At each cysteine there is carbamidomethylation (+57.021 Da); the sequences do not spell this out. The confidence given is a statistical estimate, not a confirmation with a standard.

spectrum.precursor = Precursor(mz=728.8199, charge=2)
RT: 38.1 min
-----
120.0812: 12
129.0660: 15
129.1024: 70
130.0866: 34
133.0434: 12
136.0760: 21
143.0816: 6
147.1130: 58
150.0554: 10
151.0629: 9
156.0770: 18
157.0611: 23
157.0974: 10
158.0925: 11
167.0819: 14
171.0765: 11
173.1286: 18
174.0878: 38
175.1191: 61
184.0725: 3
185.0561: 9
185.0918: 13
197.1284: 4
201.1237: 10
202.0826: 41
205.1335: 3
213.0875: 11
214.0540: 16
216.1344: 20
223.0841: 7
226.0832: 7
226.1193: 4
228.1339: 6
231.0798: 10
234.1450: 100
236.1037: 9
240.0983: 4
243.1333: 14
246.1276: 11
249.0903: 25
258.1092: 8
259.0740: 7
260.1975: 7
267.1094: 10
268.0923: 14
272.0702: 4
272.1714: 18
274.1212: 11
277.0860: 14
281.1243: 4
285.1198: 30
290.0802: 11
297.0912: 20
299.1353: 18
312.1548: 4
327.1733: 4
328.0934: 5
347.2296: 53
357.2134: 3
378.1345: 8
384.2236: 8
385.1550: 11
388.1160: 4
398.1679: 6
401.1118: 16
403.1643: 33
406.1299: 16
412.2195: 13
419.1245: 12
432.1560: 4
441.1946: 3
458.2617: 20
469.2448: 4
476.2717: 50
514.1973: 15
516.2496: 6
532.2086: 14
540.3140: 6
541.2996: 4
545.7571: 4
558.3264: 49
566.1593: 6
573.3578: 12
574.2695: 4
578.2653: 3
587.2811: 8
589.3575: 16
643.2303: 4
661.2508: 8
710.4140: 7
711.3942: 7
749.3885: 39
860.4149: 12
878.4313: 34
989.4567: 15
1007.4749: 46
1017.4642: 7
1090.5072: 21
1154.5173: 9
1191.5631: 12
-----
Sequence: NSTM[Oxidation]EECIELSK, high, 99%
Elemental formula: C57H97N15O25S2
Monoisotopic mass: 1455.6221 Da
Error: +2.1 ppm
Protein: glutamate formimidoyltransferase (TDE_0296, Q73QZ7)
Order not shown by the fragments: N1-S2
Peak identities:
  234.1450 y2
  129.1024 y1-H2O
  147.1130 y1
  347.2296 y3
  476.2717 y4
  1007.4749 y8
  202.0826 b2
  749.3885 y6
  174.0878 a2
  130.0866 y1-NH3
  878.4313 y7
  403.1643 int(ECI)
  285.1198 b3-H2O
  1090.5072 y9-CH4SO
  216.1344 y2-H2O
  458.2617 y4-H2O
  401.1118 int(EEC-H2O)
  589.3575 y5
  406.1299 int(M[Oxidation]EE)
  989.4567 y8-H2O
  532.2086 int(EECI)
  133.0434 C(cam) immonium
  419.1245 int(EEC)
  1191.5631 y10-CH4SO
  860.4149 y7-H2O
  385.1550 int(ECI-H2O)
  1154.5173 y9
  185.0561 b2-NH3
  378.1345 int(TM[Oxidation]E)
  566.1593 int(M[Oxidation]EEC)
  516.2496 int(CIEL)
  388.1160 int(M[Oxidation]EE-H2O)
  432.1560 b4-H2O
  184.0725 b2-H2O

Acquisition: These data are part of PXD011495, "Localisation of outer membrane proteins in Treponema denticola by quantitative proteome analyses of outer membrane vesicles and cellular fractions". Source species: Treponema denticola ATCC 35405. Sample conditions: strain: ATCC 35405. Enzymatic digestion was performed using trypsin. Instrument: Q Exactive; fragmentation: HCD.